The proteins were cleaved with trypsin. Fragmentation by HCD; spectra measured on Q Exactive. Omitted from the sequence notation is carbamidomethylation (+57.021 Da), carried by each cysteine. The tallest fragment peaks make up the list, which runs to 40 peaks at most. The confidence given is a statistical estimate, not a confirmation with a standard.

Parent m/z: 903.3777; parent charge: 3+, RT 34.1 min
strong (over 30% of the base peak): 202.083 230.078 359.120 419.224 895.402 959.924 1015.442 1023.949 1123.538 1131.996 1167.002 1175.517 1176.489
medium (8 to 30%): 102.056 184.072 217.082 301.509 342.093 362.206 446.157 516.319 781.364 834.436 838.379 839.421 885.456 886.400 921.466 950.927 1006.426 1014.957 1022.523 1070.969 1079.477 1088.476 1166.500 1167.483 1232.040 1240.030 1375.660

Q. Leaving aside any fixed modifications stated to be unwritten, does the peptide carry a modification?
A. No, there is none to report.

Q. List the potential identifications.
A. NDESSEQENNADDHTTSSNTLGSQK
How sure: very high

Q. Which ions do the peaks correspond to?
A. 230.078 b2 | 1175.517 y22²⁺ | 359.120 b3 | 1131.996 y21²⁺ | 1015.442 y19-NH3²⁺ | 959.924 y18²⁺ | 895.402 y17²⁺ | 202.083 a2 | 1023.949 y19²⁺ | 1167.002 y22-NH3²⁺ | 1123.538 y11 | 419.224 y4 | 1088.476 y20²⁺ | 1022.523 y10 | 838.379 y16²⁺ | 342.093 b3-NH3 | 950.927 y18-H2O²⁺ | 1240.030 y23²⁺ | 921.466 y9 | 834.436 y8 | 1079.477 y20-H2O²⁺ | 1014.957 y19-H2O²⁺ | 102.056 imm E | 886.400 y17-H2O²⁺ | 446.157 b4 | 781.364 y15²⁺ | 1375.660 y13 | 362.206 y3 | 217.082 ES internal | 1166.500 y22-H2O²⁺

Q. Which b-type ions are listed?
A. b2, b3 and b4.

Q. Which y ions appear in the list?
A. y3, y4, y8, y9, y10, y11, y13, y15, y16, y17, y18, y19, y20, y21, y22 and y23.

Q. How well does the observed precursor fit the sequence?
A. Since the calculated m/z is 903.3765, the error works out to +1.3 ppm.

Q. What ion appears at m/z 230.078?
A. m/z 230.078 is b2: the first 2 residues (ND), charge 1+.